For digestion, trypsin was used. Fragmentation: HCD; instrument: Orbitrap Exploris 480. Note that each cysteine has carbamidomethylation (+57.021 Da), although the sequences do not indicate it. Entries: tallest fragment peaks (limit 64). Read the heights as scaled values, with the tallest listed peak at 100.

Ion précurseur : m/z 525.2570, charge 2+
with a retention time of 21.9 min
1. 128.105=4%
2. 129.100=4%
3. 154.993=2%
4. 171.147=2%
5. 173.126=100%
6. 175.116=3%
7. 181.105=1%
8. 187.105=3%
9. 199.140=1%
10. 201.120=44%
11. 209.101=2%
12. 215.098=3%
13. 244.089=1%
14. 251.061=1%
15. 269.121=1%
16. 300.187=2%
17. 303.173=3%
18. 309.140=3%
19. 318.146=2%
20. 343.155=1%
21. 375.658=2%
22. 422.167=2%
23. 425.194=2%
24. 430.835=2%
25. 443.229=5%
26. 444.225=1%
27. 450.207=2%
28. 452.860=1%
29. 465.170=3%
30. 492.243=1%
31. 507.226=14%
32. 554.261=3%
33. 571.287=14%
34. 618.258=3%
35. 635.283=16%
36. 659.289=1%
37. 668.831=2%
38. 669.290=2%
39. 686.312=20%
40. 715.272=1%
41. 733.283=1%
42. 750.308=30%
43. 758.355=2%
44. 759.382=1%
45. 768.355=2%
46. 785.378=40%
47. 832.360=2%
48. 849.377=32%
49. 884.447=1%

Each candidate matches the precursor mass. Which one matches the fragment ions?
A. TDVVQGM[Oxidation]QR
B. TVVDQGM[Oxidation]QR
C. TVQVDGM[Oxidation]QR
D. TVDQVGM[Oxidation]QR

TVVDQGM[Oxidation]QR, candidate B.

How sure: almost certain
Labelled peaks:
  171.147 int VV-CO
  173.126 a2
  175.116 y1
  187.105 int VD-CO
  199.140 int VV
  201.120 b2
  215.098 int VD
  244.089 int DQ
  300.187 b3
  303.173 y2
  318.146 y5++
  343.155 int VDQ
  375.658 y6++
  425.194 y7++
  443.229 y4-CH4SO
  450.207 y3
  507.226 y4
  571.287 y5-CH4SO
  618.258 y5-NH3
  635.283 y5
  686.312 y6-CH4SO
  733.283 y6-NH3
  750.308 y6
  785.378 y7-CH4SO
  849.377 y7
  884.447 y8-CH4SO